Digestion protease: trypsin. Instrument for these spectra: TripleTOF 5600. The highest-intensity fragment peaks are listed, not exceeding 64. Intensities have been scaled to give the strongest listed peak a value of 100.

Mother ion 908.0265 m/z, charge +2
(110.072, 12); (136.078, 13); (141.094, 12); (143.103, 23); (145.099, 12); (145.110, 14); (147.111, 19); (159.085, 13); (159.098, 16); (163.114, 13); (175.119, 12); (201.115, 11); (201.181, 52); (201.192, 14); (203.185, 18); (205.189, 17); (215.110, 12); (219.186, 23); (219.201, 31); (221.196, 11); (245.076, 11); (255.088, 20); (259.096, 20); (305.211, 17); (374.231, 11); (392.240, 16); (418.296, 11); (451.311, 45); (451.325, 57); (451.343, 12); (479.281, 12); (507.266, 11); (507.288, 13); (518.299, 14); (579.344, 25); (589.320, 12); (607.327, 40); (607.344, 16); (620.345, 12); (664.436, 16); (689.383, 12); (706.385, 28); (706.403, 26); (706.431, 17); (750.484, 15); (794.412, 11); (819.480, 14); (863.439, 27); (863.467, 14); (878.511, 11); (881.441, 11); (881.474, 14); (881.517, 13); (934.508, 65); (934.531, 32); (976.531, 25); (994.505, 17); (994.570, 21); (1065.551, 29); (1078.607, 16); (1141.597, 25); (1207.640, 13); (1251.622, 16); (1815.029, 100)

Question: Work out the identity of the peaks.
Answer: 451.33 [y1] | 750.48 [y3] | 881.52 [y4] | 392.24 [b1] | 479.28 [b2] | 607.33 [b4] | 706.40 [b5] | 819.48 [b6] | 934.51 [b7] | 1065.55 [b8] | 1251.62 [b9] | 589.32 [b4-18] | 1815.03 [p] | 305.21 [whole tag]

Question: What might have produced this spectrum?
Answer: [iTRAQ8plex]-SSGAVIDMWIK[iTRAQ8plex], 0.99

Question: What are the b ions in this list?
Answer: b1, b2, b4, b5, b6, b7, b8 and b9.

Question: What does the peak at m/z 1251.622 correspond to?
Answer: That peak, m/z 1251.622, is b9: the first 9 residues (SSGAVIDMW), charge 1+.